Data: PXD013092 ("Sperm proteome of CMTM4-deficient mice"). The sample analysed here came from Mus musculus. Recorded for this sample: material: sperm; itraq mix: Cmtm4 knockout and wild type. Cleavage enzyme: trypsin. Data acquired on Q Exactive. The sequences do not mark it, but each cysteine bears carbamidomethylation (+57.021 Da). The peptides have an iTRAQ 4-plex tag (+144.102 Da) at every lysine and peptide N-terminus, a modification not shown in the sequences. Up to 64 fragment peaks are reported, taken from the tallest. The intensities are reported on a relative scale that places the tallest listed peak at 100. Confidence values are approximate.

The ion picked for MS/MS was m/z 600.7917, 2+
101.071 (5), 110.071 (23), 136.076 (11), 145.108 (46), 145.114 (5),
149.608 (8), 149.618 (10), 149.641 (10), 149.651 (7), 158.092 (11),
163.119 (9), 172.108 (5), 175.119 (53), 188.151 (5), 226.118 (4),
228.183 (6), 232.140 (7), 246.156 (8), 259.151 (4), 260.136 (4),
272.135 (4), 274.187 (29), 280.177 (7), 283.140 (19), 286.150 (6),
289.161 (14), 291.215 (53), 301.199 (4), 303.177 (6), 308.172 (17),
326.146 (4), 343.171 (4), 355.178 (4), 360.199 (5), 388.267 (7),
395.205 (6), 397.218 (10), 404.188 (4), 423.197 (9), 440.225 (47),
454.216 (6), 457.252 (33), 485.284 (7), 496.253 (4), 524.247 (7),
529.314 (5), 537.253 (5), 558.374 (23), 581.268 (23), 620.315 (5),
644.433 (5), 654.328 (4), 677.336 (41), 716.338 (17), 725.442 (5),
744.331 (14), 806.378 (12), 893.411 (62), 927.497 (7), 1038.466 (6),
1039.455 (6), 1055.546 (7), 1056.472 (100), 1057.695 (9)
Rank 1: YSEGYPGQR
How sure: 0.99
Modifications: only the fixed ones
Formula: C50[13C]3H77N14[15N]O17
Calculated mass: 1199.5693 Da
Precursor mass error: -0.4 ppm
From protein: Serine hydroxymethyltransferase, cytosolic (Shmt1, P50431)
Residues: 67-75
Residues whose order the peaks leave open: none
Matched peaks: 175.119 (y1), 303.177 (y2), 360.199 (y3), 457.252 (y4), 620.315 (y5), 677.336 (y6), 806.378 (y7), 893.411 (y8), 308.172 (b1), 395.205 (b2), 524.247 (b3), 581.268 (b4), 744.331 (b5), 158.092 (y1-NH3), 286.150 (y2-NH3), 343.171 (y3-NH3), 440.225 (y4-NH3), 280.177 (a1), 496.253 (a3), 716.338 (a5), 283.140 (internal PGQ), 101.071 (immonium Q), 136.076 (immonium Y), 145.108 (cleaved tag)